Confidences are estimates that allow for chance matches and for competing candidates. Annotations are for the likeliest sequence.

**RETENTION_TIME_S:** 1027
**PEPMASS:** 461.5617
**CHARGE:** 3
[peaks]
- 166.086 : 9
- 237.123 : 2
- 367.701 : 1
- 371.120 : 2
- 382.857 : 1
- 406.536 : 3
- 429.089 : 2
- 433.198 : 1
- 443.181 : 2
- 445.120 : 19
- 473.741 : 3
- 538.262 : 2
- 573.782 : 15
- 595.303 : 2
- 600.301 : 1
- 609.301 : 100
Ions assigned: 166.086 y1 +F, 237.123 y2 +A, 367.701 b5^2+, 473.741 b7^2+ +PD, 538.262 b8^2+ +E, 573.782 b9^2+ +A, 609.301 b10^2+ +A
Match: FRHRHPDEAAF
Probability: 0.99
Chemical formula: C62H87N21O16
From protein: Fibrinogen alpha chain (FGA, P02671)
Position in protein: 509-519
Neutral mass: 1381.663 Da
Order not shown by the fragments: F1-H5, P6-D7

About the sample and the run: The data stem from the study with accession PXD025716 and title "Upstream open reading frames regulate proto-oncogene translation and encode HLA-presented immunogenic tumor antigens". Source organism: Homo sapiens. HLA class I immunoaffinity purification with pan-HLA antibody W6/32 from CD34-enriched progenitor cells; peptides separated on 25 cm PepMap nano-LC column, 90 min gradient, Orbitrap Fusion Lumos, data-dependent top-speed CID, m/z 400–650. Recorded for this sample: material: CD34-enriched hematopoietic progenitor cells from mobilized blood; clinical group: benign (no hematological malignancy); extract: HLA class I peptides (W6/32 immunoaffinity); method: nano-LC-MS/MS, Orbitrap Fusion Lumos, CID, positive. Was there a digestion step? No, the peptides were measured without protease treatment. Fragmented using CID.